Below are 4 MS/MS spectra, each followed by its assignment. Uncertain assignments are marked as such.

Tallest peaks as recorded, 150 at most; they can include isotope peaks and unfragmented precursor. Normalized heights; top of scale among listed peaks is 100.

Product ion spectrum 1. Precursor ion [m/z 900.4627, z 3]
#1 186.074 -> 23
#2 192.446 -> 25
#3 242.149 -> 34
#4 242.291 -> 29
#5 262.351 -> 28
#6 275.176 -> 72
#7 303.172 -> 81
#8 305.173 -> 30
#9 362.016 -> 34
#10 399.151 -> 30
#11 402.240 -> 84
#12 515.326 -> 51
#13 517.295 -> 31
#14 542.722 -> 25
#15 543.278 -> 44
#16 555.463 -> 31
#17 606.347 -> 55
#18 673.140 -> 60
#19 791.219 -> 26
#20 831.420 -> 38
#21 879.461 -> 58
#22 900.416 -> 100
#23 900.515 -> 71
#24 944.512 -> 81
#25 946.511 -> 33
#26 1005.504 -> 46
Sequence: [+26.0157]-LYVISDNIIQQVNFM[+15.9949]SWASTLSK 0.40; alternatively none of these 0.60
Ion assignments:
- 402.240: b3
- 944.512: b8
- 303.172: b2
- 275.176: a2
- 879.461: y8
- 606.347: y6
- 515.326: b4
- 831.420: b7
- 242.149: int IQ
- 517.295: y5-H2O

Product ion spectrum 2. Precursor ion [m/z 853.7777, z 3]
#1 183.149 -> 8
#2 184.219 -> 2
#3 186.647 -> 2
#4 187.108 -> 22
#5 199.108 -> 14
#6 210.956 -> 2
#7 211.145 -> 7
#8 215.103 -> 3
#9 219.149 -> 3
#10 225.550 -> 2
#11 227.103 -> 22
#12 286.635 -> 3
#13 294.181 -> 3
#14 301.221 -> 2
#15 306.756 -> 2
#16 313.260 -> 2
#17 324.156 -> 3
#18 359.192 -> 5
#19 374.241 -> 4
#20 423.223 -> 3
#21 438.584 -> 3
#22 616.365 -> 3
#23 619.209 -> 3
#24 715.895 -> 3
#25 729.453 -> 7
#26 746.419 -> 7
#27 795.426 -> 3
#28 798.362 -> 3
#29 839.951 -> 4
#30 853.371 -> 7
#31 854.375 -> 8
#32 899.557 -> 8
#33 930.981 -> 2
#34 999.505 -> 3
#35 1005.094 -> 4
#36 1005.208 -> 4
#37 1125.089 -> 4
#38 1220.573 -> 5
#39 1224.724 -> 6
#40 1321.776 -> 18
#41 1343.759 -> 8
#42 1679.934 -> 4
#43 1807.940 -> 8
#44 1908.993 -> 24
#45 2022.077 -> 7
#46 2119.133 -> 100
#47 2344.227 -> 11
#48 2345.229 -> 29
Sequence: DVPEPITEFTSPPLDGLLLENIK with a sodium ion in place of a proton (+21.982 Da) (unlocalised) 0.90
Ion assignments:
- 2119.133: y19
- 2345.229: y21
- 1908.993: y17
- 187.108: a2
- 227.103: int PE
- 199.108: int PE-CO
- 899.557: y8
- 1807.940: y16
- 183.149: int PI-CO
- 1343.759: y12
- 211.145: int PI
- 2022.077: y18
- 729.453: y6
- 839.951: y15^2+
- 374.241: y3
- 616.365: y5
- 423.223: int VPEP
- 215.103: b2
- 324.156: int PEP
- 715.895: y13^2+

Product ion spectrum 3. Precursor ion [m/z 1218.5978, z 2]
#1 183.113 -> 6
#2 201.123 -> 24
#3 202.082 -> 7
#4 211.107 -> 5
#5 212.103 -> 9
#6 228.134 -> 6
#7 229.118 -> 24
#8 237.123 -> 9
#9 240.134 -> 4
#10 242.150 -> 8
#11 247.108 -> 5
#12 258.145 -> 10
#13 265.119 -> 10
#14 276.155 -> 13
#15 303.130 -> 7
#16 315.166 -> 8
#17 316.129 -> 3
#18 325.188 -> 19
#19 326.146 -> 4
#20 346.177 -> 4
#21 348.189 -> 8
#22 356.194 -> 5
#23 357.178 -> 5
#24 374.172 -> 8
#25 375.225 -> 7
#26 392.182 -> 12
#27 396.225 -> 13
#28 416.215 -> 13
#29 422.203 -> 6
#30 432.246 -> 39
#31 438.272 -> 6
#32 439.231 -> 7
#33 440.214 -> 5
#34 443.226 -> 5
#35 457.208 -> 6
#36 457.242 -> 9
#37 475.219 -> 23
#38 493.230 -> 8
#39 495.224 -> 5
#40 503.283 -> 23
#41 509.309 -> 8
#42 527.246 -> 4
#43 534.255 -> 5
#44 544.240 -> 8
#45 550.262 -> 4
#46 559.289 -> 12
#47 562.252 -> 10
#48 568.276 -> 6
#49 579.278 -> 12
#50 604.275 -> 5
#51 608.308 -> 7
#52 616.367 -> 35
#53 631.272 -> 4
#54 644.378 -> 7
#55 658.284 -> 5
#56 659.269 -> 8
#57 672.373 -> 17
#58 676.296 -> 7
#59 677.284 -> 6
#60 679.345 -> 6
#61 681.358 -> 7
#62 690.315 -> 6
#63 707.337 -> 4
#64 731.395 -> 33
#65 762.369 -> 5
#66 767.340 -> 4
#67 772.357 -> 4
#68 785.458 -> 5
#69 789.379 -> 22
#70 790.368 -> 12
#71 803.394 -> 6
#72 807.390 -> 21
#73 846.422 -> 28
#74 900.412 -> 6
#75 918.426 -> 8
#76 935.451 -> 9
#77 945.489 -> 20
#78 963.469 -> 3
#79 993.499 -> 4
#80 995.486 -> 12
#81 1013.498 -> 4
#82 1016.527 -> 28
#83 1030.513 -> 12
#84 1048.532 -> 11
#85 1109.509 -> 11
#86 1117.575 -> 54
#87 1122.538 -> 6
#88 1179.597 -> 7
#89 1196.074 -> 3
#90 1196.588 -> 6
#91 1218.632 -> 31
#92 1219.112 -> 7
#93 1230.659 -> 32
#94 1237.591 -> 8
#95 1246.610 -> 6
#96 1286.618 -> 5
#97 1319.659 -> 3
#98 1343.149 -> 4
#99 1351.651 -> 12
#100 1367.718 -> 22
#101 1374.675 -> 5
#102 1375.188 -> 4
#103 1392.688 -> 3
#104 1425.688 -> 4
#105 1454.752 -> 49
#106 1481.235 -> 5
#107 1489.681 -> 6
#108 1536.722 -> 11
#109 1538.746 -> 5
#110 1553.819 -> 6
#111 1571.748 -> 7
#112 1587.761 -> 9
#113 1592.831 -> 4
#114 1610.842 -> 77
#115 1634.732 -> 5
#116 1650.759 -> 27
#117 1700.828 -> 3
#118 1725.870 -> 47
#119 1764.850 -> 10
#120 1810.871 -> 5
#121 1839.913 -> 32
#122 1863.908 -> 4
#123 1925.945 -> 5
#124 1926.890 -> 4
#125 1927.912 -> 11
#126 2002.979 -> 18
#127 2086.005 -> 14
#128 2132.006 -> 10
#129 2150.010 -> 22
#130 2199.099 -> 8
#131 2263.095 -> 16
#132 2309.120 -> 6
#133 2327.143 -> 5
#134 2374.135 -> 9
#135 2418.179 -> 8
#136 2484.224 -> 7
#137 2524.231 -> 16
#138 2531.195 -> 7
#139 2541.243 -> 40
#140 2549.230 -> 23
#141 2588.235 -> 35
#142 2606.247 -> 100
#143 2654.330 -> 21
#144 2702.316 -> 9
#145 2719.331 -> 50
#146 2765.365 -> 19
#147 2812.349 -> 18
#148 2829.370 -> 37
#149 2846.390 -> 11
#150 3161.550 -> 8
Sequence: IPNLAYINWNDQSN[+0.9840]LALM[+15.9949]SNK 0.50; alternatively IPNLAYIN[+0.9840]WNDQSNLALM[+15.9949]SNK 0.15; alternatively IPNLAYINWNDQ[+0.9840]SNLALM[+15.9949]SNK 0.15; alternatively none of these 0.20
Ion assignments (top candidate):
- 325.188: b3
- 672.373: b6
- 509.309: b5
- 348.189: y3
- 644.378: a6
- 608.308: y5
- 438.272: b4
- 679.345: y6
- 1122.538: y10
- 495.224: y4
- 785.458: b7
- 1810.871: b16-H2O
- 1425.688: b12-NH3
- 1700.828: y15-CH4SO

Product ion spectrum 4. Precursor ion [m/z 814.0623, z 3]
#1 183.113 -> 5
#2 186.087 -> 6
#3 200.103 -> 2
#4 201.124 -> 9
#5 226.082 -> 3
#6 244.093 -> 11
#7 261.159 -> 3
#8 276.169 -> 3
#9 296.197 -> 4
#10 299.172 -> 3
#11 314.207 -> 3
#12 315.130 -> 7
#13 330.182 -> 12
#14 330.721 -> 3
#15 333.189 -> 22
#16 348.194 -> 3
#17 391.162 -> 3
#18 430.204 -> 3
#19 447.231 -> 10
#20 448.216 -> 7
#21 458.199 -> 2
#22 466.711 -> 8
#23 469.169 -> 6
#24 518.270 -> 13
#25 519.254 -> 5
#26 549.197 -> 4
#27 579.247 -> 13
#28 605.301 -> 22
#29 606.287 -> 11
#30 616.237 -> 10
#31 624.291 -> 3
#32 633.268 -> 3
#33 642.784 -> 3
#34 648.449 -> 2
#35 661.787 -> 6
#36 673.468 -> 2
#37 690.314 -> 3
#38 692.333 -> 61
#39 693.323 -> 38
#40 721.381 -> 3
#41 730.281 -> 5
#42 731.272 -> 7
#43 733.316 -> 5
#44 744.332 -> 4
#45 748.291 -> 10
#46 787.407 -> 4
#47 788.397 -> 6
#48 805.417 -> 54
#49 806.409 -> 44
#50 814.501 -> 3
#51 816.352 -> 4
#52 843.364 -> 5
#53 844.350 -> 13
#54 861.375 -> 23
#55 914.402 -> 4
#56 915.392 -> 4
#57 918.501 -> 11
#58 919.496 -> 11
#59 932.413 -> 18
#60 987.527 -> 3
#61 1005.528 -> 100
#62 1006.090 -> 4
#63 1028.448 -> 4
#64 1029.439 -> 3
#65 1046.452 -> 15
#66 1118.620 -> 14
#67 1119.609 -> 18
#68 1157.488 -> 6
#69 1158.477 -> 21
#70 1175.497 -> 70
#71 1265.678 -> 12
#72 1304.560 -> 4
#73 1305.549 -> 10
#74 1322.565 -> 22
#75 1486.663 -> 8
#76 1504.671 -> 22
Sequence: QAN[+0.9840]GNFDIANEFISILSSANGTR 0.98
Precursor mass error: -0.6 ppm | Bonds covered: 18 of 22
Ion assignments:
- 1005.528: y10
- 1175.497: b11
- 692.333: y7
- 805.417: y8
- 861.375: b8
- 1322.565: b12
- 1504.671: b14-H2O
- 333.189: y3
- 605.301: y6
- 1158.477: b11-NH3
- 932.413: b9
- 1046.452: b10
- 1118.620: y11
- 518.270: y5
- 844.350: b8-NH3
- 1265.678: y12
- 330.182: int FIS-H2O
- 244.093: int NE
- 918.501: y9
- 748.291: b7
- 1305.549: b12-NH3
- 616.237: b6-NH3
- 447.231: y4
- 201.124: int IS
- 315.130: b3
- 469.169: b5-NH3
- 1157.488: b11-H2O
- 788.397: y8-NH3
- 186.087: int AN
- 843.364: b8-H2O
- 730.281: b7-H2O
- 183.113: int IS-H2O
- 787.407: y8-H2O
- 915.392: b9-NH3
- 914.402: b9-H2O
- 1028.448: b10-H2O
- 296.197: int ISI-H2O
- 1304.560: b12-H2O
- 987.527: y10-H2O
- 348.194: int FIS
- 261.159: int FI
- 226.082: int NE-H2O
- 430.204: y4-NH3
- 299.172: int IAN
- 276.169: y2
- 314.207: int ISI
- 391.162: int NEF
- 633.268: b6
- 200.103: b2

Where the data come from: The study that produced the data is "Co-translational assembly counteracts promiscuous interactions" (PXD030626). Sample species: Saccharomyces cerevisiae. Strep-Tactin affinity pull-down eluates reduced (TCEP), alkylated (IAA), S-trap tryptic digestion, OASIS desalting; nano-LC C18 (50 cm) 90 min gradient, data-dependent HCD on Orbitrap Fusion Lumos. Peptides were produced with trypsin as the protease. The measurements were made on Orbitrap Fusion Lumos. The peak lists were processed by MaxQuant, which moves fragments of known charge to their 1+ m/z.